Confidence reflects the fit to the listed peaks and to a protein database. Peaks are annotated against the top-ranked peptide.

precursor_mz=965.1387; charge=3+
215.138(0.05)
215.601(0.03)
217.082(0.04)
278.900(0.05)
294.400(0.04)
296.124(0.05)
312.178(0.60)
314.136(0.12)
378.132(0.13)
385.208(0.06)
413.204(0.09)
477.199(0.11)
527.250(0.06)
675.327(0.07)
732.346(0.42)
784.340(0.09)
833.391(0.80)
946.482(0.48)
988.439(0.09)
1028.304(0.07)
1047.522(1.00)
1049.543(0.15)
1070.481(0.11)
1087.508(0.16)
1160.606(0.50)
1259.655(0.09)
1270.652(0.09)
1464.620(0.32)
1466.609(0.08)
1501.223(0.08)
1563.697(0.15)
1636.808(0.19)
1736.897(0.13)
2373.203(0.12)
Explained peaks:
- 312.178: y2 +HR
- 675.327: y5 +TFD
- 732.346: y6 +G
- 833.391: y7 +T
- 946.482: y8 +I
- 1047.522: y9 +T
- 1160.606: y10 +I
- 1259.655: y11 +V
- 1636.808: y14 +FDD
- 215.138: int(IT)
- 217.082: int(SE)
- 296.124: int(PSE-H2O)
- 314.136: int(PSE)
- 378.132: int(FDD)
- 413.204: int(VPSE)
- 477.199: int(VFDD)
- 527.250: int(PSEVN)
Top hit: AVPSEVNEQGFVFDDVITITGTFDHR
Conf.: 90%
PTMs: none | Formula: C129H193N33O43 | Explained intensity: 72% | Bond coverage: 9 of 25 | Observed mass: 2892.394 Da | Order not shown by the fragments: A1-V12, F13-D15, T22-D24, H25-R26

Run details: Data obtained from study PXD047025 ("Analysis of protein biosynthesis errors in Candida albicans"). Material from Candida albicans was analysed. Sample conditions: strain: T0; genotype: wild type; material: cells; medium: YPD; time: exponential phase (OD 1.0-1.5). Proteolysis: trypsin. Instrument for these spectra: Q Exactive.